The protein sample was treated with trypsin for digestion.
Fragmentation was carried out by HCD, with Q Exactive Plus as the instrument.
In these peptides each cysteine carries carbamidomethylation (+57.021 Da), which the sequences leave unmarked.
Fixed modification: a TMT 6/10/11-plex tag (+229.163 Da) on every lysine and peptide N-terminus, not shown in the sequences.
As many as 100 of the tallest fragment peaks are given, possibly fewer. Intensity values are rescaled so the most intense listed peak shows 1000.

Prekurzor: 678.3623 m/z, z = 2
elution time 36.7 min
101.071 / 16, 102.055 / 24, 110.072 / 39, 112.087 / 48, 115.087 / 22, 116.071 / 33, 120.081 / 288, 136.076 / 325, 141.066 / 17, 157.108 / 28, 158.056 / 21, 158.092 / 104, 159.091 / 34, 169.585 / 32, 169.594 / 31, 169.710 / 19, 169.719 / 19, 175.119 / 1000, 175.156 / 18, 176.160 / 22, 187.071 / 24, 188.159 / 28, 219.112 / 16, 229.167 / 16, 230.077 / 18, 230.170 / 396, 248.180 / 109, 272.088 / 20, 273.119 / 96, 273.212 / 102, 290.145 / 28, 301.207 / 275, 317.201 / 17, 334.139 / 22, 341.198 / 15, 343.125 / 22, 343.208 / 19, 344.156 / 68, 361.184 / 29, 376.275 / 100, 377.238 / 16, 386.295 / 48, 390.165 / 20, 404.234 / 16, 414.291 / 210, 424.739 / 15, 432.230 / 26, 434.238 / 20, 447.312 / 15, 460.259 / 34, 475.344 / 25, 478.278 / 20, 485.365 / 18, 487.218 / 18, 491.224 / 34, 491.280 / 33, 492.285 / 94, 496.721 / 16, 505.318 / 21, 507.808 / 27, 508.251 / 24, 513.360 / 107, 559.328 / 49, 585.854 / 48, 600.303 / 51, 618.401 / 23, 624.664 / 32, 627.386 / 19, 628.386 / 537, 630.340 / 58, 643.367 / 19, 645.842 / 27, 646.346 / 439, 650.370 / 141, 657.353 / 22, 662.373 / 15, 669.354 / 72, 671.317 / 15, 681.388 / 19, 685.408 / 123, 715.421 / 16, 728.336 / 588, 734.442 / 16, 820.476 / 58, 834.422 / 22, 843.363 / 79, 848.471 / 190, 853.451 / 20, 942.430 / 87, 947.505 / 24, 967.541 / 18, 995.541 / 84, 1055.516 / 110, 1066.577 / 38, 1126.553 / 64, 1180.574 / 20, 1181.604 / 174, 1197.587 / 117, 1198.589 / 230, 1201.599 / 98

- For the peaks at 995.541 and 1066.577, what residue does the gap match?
  The gap amounts to 71.036; the matching residue is alanine (A) at residue mass 71.037.

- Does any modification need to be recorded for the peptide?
  No.

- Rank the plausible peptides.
  ALVDGYFADR, 99%

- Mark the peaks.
  y1 at 175.119, y2 at 290.145, y3 at 361.184, y4 at 508.251, y5 at 671.317, y6 at 728.336, y7 at 843.363, y8 at 942.430, y9 at 1055.516, b1 at 301.207, b2 at 414.291, b3 at 513.360, b4 at 628.386, b5 at 685.408, b6 at 848.471, b7 at 995.541, b8 at 1066.577, b9 at 1181.604, y1-18 at 157.108, y1-17 at 158.092, y2-17 at 273.119, y3-17 at 344.156, y4-17 at 491.224, a1 at 273.212, a2 at 386.295, a3 at 485.365, a6 at 820.476, a7 at 967.541, precursor-18(2+) at 669.354, int. AD at 187.071, int. FA at 219.112, int. FAD at 334.139, R-17 immonium at 112.087, F immonium at 120.081, Y immonium at 136.076, tag ion at 230.170

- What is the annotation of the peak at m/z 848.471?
  The peak at m/z 848.471 comes from b6, that is, the first 6 residues (ALVDGY), charge 1+.